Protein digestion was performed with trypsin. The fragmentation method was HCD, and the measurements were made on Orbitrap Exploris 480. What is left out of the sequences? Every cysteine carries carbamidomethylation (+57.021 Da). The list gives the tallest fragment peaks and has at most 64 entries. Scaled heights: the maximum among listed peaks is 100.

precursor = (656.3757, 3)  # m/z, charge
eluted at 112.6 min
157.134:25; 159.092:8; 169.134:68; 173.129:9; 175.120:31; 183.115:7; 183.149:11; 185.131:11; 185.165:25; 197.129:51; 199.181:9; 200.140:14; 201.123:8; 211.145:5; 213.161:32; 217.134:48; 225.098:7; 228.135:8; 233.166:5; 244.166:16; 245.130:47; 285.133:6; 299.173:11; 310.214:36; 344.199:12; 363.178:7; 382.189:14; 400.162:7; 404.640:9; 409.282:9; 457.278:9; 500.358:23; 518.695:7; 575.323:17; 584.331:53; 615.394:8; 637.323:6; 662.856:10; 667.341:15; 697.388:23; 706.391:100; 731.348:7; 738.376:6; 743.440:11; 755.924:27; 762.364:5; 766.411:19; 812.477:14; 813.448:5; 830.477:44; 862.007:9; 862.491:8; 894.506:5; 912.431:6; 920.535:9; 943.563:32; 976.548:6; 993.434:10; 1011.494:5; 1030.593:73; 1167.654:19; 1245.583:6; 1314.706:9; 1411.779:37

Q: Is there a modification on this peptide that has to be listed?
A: Modifications to report: none.

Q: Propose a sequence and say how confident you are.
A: FPVLVPFHSLSQDLLVR, confident, 99%

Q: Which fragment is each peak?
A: 175.120 y1+, 500.358 y4+, 743.440 y6+, 830.477 y7+, 943.563 y8+, 1030.593 y9+, 1167.654 y10+, 584.331 y10++, 1411.779 y12+, 706.391 y12++, 755.924 y13++, 812.477 y14++, 862.007 y15++, 245.130 b2+, 344.199 b3+, 457.278 b4+, 813.448 y7-NH3+, 575.323 y10-H2O++, 697.388 y12-H2O++, 217.134 a2+, 169.134 PV-CO internal, 173.129 SL-CO internal, 183.115 SL-H2O internal, 185.165 VL-CO internal, 197.129 PV internal, 201.123 SL internal, 213.161 VL internal, 225.098 HS internal, 310.214 PVL internal, 382.189 PFH internal, 409.282 PVLV internal